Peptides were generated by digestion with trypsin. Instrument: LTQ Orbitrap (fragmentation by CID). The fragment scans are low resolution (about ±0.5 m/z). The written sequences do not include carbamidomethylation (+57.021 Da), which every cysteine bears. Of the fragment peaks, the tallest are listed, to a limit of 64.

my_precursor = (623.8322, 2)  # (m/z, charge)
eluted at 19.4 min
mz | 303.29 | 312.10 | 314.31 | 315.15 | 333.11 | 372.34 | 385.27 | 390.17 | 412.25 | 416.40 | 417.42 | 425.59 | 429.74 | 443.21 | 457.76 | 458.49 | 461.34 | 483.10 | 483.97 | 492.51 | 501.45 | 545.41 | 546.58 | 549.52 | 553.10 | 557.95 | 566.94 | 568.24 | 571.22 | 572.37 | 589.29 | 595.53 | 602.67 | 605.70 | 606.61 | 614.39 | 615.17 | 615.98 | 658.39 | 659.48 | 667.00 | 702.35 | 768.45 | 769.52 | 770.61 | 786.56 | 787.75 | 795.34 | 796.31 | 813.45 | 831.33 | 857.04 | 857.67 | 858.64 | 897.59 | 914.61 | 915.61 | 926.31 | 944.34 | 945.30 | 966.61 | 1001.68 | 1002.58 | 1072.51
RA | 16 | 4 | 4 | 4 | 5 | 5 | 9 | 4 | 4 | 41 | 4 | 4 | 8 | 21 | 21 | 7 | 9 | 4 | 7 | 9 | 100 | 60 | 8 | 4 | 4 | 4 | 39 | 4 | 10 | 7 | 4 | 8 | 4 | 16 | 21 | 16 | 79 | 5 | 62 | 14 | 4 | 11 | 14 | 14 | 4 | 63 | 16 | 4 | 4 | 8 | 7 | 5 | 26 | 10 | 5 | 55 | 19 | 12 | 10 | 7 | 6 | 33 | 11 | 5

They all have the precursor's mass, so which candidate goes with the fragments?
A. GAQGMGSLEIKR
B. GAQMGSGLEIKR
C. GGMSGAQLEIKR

Answer: C
Ion types: b and y; matched: 11 for A, 10 for B and 21 for C.

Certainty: 99%
Assigned peaks: 303.29 [y2], 315.15 [b4-H2O], 333.11 [b4], 372.34 [b5-H2O], 390.17 [b5], 416.40 [y3], 417.42 [y3 13C], 443.21 [b6-H2O], 457.76 [y8++], 461.34 [b6], 492.51 [y9-H2O++], 501.45 [y9++], 545.41 [y4], 546.58 [y4 13C], 566.94 [y10++], 571.22 [b7-H2O], 589.29 [b7], 595.53 [y11++], 615.17 [p-H2O++], 658.39 [y5], 659.48 [y5 13C], 702.35 [b8], 768.45 [y6-H2O], 786.56 [y6], 787.75 [y6 13C], 813.45 [b9-H2O], 831.33 [b9], 857.67 [y7], 858.64 [y7 13C], 897.59 [y8-NH3], 914.61 [y8], 915.61 [y8 13C], 1001.68 [y9], 1002.58 [y9 13C], 1072.51 [b11]